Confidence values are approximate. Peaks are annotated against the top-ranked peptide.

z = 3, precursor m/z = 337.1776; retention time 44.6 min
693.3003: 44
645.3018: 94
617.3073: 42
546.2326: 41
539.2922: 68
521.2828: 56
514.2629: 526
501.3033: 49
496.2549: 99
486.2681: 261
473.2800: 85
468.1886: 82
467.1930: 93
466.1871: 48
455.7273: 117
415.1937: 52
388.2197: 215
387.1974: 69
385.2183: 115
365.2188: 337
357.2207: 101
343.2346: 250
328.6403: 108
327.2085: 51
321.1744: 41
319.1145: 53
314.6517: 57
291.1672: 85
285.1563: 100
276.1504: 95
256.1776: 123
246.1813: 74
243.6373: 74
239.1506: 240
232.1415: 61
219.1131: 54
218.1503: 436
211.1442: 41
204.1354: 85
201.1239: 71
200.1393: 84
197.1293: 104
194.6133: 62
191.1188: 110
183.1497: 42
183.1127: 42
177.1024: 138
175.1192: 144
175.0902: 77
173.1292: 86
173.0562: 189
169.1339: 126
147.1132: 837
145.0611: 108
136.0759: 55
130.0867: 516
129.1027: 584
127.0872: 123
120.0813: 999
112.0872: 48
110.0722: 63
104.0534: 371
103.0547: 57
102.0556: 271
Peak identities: 102.0556 -> E immonium | 104.0534 -> M immonium | 112.0872 -> R-NH3 immonium | 120.0813 -> F immonium | 129.1027 -> y1-H2O | 130.0867 -> y1-NH3 | 147.1132 -> y1 | 183.1127 -> y3(2+) | 191.1188 -> FA-CO internal | 200.1393 -> y2-H2O | 201.1239 -> y2-NH3 | 218.1503 -> y2 | 219.1131 -> FA internal | 239.1506 -> b2-NH3 | 256.1776 -> b2 | 357.2207 -> a3 | 365.2188 -> y3 | 385.2183 -> b3 | 415.1937 -> REE internal | 455.7273 -> y7(2+) | 486.2681 -> a4 | 496.2549 -> y4 | 514.2629 -> b4 | 546.2326 -> REEM internal | 617.3073 -> a5 | 645.3018 -> b5
Proposed peptide: VREEMFAK, near certain, 99%
Modifications: none | Formula: C44H72N12O13S | Calculated mass: 1008.5063 Da | Error: +4.7 ppm | Share of listed intensity explained: 66% | Bond coverage: 7 of 7 | Protein's organism: Homo sapiens | Residues the ladder does not order: none

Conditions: Sample: Homo sapiens. Conditions of this sample: material: cell line; strain: IGROV1CP. The protease here was trypsin. The peptide ions were fragmented by HCD.